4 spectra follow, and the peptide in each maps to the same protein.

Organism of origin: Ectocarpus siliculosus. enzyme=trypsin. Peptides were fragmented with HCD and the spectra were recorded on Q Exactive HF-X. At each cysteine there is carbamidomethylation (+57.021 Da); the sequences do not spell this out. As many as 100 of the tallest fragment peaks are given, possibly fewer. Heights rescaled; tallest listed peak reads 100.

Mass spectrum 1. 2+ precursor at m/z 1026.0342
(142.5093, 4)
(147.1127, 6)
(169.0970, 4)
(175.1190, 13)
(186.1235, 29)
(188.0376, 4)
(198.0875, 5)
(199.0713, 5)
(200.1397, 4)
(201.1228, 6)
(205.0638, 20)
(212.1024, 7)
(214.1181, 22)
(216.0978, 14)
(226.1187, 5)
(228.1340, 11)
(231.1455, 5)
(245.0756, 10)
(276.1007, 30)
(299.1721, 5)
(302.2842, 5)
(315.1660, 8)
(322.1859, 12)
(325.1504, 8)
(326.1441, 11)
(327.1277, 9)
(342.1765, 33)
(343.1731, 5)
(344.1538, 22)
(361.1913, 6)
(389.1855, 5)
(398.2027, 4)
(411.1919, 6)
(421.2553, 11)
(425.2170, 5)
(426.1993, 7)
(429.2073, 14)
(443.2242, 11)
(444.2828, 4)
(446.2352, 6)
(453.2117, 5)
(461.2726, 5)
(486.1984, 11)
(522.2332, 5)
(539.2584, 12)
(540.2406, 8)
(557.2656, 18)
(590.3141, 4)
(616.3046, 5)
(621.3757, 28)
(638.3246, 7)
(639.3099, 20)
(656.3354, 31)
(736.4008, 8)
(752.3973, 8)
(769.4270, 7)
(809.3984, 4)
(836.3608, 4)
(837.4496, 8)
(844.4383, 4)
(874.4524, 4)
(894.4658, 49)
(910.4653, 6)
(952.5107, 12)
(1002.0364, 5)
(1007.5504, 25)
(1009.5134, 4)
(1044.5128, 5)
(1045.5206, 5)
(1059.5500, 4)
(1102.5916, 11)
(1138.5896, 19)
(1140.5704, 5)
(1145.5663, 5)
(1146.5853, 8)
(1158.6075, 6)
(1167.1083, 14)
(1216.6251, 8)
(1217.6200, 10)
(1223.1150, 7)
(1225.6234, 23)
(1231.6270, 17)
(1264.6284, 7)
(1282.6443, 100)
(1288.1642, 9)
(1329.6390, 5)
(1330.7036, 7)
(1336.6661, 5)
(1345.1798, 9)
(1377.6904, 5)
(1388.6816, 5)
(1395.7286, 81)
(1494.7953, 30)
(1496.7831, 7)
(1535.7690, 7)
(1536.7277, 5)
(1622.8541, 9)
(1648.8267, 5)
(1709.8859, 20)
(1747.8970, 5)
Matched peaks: y1 = 175.1190 | a2 = 186.1235 | int(QS-H2O) = 198.0875 | int(VQ-CO) = 200.1397 | int(SI) = 201.1228 | b2 = 214.1181 | int(QS) = 216.0978 | int(VQ) = 228.1340 | int(GSM) = 276.1007 | int(VQS) = 315.1660 | y2 = 322.1859 | b3-NH3 = 325.1504 | int(QSQ-H2O) = 326.1441 | b3 = 342.1765 | int(QSQ) = 344.1538 | int(IGSM) = 389.1855 | y3 = 421.2553 | b4 = 429.2073 | int(VQSQ) = 443.2242 | b5-H2O = 539.2584 | b5-NH3 = 540.2406 | b5 = 557.2656 | y5 = 621.3757 | b6-H2O = 638.3246 | b6-NH3 = 639.3099 | b6 = 656.3354 | y6 = 736.4008 | b7-NH3 = 752.3973 | y7 = 837.4496 | y8 = 894.4658 | y17-H2O 2+ = 910.4653 | y9 = 1007.5504 | b10 = 1044.5128 | b10 13C = 1045.5206 | y10 = 1138.5896 | b11-NH3 = 1140.5704 | y11 = 1225.6234 | y12-H2O = 1264.6284 | y12 = 1282.6443 | y13 = 1395.7286 | y14 = 1494.7953 | y15 = 1622.8541 | y16 = 1709.8859
Leading candidate: NVQSQVIGSMIGTDSIVFR (confidence 99%)

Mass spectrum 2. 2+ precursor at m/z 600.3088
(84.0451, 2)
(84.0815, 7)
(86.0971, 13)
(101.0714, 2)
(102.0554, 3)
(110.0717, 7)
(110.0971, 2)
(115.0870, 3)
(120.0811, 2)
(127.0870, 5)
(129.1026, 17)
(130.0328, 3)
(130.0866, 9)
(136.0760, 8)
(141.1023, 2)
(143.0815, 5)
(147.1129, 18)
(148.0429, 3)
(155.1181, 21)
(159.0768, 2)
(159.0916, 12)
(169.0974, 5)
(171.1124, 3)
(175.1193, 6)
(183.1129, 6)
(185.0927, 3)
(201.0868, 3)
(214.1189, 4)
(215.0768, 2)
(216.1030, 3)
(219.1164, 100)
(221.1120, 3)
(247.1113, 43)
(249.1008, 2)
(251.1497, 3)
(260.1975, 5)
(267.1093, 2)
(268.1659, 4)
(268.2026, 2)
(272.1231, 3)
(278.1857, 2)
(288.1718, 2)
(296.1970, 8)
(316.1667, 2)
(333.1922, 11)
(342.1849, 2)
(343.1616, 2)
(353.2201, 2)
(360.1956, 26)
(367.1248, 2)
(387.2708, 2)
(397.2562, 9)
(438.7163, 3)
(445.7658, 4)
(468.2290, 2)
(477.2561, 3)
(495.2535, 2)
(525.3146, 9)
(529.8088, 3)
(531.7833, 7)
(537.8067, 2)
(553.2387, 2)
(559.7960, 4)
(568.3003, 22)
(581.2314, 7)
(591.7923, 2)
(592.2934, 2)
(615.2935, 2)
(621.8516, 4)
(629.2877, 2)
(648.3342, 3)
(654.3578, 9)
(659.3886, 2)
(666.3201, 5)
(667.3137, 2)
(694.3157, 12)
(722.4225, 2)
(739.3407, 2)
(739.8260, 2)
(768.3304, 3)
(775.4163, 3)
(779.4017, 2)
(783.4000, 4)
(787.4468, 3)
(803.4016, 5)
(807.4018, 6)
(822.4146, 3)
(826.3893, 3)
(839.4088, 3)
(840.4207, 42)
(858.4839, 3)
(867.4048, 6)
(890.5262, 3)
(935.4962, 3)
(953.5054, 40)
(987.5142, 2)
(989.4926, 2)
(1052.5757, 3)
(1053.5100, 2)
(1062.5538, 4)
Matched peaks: immonium E-H2O = 84.0451 | immonium K-NH3 = 84.0815 | immonium L/I = 86.0971 | immonium E = 102.0554 | immonium H = 110.0717 | y1-H2O = 129.1026 | y1-NH3 = 130.0866 | y1 = 147.1129 | int(LG) = 171.1124 | b2-CH4SO = 183.1129 | a2 = 219.1164 | b2 = 247.1113 | int(HI) = 251.1497 | y2 = 260.1975 | b3-CH4SO = 296.1970 | b3-H2O = 342.1849 | b4-CH4SO = 353.2201 | b3 = 360.1956 | y3 = 397.2562 | y9 2+ = 477.2561 | y5 = 525.3146 | prec-NH3 2+ = 591.7923 | prec-NH3 2+ 13C = 592.2934 | y6 = 654.3578 | y7 = 783.4000 | y8-H2O = 822.4146 | y8 = 840.4207 | y9-H2O = 935.4962 | y9 = 953.5054 | y10 = 1052.5757 | b10 = 1053.5100
Leading candidate: M[Oxidation]VLGEEGAHIK (confidence 99%)

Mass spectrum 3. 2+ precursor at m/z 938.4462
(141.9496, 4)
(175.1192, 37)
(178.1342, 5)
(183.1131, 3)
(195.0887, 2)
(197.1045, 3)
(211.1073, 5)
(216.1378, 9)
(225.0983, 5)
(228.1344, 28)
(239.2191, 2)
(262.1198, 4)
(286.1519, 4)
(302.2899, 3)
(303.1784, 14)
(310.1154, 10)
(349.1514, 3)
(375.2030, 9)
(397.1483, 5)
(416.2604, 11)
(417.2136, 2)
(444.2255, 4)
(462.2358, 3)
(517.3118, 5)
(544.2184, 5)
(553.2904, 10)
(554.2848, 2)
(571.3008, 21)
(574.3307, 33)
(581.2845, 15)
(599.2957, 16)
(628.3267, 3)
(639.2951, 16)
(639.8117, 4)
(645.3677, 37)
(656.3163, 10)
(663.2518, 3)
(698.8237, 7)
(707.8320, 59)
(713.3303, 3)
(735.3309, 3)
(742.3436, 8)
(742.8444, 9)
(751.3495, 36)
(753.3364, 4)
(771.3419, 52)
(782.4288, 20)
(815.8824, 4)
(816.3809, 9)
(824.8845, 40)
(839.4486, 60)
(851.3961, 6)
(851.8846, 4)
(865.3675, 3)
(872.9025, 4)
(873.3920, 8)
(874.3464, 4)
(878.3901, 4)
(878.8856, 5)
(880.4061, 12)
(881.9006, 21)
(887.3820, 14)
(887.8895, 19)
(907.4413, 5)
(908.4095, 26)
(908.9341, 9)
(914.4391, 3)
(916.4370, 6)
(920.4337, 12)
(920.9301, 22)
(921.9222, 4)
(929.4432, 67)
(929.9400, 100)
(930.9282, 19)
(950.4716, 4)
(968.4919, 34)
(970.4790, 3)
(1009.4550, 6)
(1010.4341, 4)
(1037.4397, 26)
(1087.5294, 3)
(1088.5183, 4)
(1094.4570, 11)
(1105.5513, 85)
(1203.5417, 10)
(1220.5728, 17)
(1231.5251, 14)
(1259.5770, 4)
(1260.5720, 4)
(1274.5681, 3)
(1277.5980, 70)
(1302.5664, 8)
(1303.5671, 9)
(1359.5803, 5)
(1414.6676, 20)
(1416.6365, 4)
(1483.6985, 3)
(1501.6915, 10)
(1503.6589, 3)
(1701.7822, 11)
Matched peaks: y1 = 175.1192 | int(HG) = 195.0887 | int(SH-CO) = 197.1045 | b2-NH3 = 211.1073 | int(SH) = 225.0983 | b2 = 228.1344 | int(NF) = 262.1198 | y2-NH3 = 286.1519 | y2 = 303.1784 | int(HGD) = 310.1154 | int(NFS) = 349.1514 | b3 = 375.2030 | int(SHGD) = 397.1483 | y3 = 416.2604 | b4-H2O = 444.2255 | b4 = 462.2358 | y4 = 517.3118 | a5 = 571.3008 | y5 = 574.3307 | b5-H2O = 581.2845 | b5 = 599.2957 | y6 = 645.3677 | b6 = 656.3163 | y13-H2O 2+ = 698.8237 | y13 2+ = 707.8320 | y14-H2O 2+ = 742.3436 | y14-H2O 2+ 13C = 742.8444 | y14 2+ = 751.3495 | b7-H2O = 753.3364 | b7 = 771.3419 | y7 = 782.4288 | y15-H2O 2+ = 815.8824 | y15 2+ = 824.8845 | y8 = 839.4486 | b16 2+ = 851.3961 | y16-H2O 2+ = 872.9025 | y16-NH3 2+ = 873.3920 | a8 = 880.4061 | y16 2+ = 881.9006 | b8 = 908.4095 | prec-H2O 2+ = 929.4432 | prec-NH3 2+ = 929.9400 | y9 = 968.4919 | a9 = 1009.4550 | b9 = 1037.4397 | y10-NH3 = 1088.5183 | b10 = 1094.4570 | y10 = 1105.5513 | y11-NH3 = 1203.5417 | y11 = 1220.5728 | b11 = 1231.5251 | y12-H2O = 1259.5770 | y12-NH3 = 1260.5720 | a12 = 1274.5681 | y12 = 1277.5980 | b12 = 1302.5664 | b12 13C = 1303.5671 | b13 = 1359.5803 | y13 = 1414.6676 | y14 = 1501.6915 | b16 = 1701.7822
Leading candidate: LNFSHGDHEGHAGTLQR (confidence 99%)

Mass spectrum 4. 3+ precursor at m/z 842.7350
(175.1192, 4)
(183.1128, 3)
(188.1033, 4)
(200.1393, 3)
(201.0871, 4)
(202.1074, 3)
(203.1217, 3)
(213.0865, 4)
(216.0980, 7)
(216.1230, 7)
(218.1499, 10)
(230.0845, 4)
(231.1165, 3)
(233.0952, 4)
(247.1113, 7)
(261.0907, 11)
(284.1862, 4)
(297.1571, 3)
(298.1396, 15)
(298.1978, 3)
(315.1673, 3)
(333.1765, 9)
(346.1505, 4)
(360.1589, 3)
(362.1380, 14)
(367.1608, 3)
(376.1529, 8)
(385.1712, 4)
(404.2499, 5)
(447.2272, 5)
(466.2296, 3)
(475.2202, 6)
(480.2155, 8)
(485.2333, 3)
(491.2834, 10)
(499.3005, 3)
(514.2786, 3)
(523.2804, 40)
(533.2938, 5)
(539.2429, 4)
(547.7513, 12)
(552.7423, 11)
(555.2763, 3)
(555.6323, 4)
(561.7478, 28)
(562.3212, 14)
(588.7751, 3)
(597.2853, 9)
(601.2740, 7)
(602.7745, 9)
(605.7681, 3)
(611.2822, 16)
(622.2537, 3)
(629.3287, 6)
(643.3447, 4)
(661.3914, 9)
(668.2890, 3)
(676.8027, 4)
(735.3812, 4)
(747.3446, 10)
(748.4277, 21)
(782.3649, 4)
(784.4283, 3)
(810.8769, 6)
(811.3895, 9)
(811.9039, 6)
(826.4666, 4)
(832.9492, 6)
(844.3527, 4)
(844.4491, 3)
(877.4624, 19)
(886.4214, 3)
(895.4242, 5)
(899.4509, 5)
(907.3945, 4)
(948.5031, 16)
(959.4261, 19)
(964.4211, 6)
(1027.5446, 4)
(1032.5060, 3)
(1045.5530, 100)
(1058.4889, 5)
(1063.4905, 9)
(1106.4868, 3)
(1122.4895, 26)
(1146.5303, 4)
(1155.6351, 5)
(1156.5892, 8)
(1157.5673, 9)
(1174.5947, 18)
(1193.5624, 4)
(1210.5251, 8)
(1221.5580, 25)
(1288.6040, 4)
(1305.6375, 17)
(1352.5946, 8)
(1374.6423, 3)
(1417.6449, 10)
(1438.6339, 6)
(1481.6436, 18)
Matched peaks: a2 = 188.1033 | int(AE) = 201.0871 | int(VM-CO) = 203.1217 | int(PD) = 213.0865 | b2 = 216.0980 | int(VM) = 231.1165 | int(ME-CO) = 233.0952 | int(VM[Oxidation]) = 247.1113 | int(ME) = 261.0907 | b3-H2O = 297.1571 | b3-NH3 = 298.1396 | b3 = 315.1673 | int(VME) = 360.1589 | int(PDY) = 376.1529 | int(PAES) = 385.1712 | y4 = 404.2499 | int(PDYV) = 475.2202 | b8 2+ = 480.2155 | y5 = 491.2834 | y11-H2O 2+ = 514.2786 | y11 2+ = 523.2804 | b9-H2O 2+ = 552.7423 | int(PAESVA) = 555.2763 | b9 2+ = 561.7478 | y6 = 562.3212 | b5-NH3 = 601.2740 | b10-NH3 2+ = 602.7745 | b10 2+ = 611.2822 | y7 = 661.3914 | b11-NH3 2+ = 668.2890 | b11 2+ = 676.8027 | b6 = 747.3446 | y8 = 748.4277 | y9 = 877.4624 | b8-CH4SO = 895.4242 | y10 = 948.5031 | b8 = 959.4261 | y11-H2O = 1027.5446 | y11 = 1045.5530 | b9-CH4SO = 1058.4889 | b9 = 1122.4895 | y12-H2O = 1156.5892 | y12-NH3 = 1157.5673 | y12 = 1174.5947 | a10 = 1193.5624 | b10 = 1221.5580 | y13-NH3 = 1288.6040 | y13 = 1305.6375 | b11 = 1352.5946 | b12-CH4SO = 1417.6449 | b12 = 1481.6436
Leading candidate: NTVM[Oxidation]REPDYVMEPAESVASSAVK (confidence 98%)

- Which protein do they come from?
  Pyruvate kinase (Esi_0349_0012, D7FYR2).

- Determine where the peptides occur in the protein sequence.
  LNFSHGDHEGHAGTLQR (55-71), MVLGEEGAHIK (229-239), NTVMREPDYVMEPAESVASSAVK (373-395), NVQSQVIGSMIGTDSIVFR (446-464).

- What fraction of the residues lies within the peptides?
  Sequence coverage is 14% (70 of 504 residues).